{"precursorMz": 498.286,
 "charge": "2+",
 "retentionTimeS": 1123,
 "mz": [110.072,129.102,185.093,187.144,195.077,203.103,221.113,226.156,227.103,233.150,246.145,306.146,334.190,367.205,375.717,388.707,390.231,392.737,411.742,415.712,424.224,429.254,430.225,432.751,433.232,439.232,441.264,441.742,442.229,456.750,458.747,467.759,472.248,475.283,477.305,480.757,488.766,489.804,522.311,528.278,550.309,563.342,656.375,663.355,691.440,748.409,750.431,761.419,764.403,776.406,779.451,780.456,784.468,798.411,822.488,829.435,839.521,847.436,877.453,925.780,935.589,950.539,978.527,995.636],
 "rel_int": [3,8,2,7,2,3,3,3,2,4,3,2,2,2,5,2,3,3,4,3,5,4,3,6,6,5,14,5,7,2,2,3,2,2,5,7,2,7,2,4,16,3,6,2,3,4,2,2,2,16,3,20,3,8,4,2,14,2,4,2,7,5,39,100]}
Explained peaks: y2 246.15, y5 528.28, y6 656.38, y7 784.47, y7^2 392.74, y8^2 441.26, b7 750.43, b7^2 375.72, y8-17^2 432.75, b2-17 195.08, b7-17^2 367.21, b8-17 847.44, b8-17^2 424.22
Proposed peptides:
1) NPKKPNANL, fairly confident, 90%
Modified residues: none
Molecular formula: C43H74N14O13
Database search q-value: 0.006
Neutral mass: 994.557 Da
Stretches of unproven order: P5-A7, N8-L9

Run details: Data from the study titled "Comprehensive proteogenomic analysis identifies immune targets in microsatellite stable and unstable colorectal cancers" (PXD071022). Origin (species): Homo sapiens. Undigested sample; no protease applied. Mass spectrometer used: Orbitrap Ascend.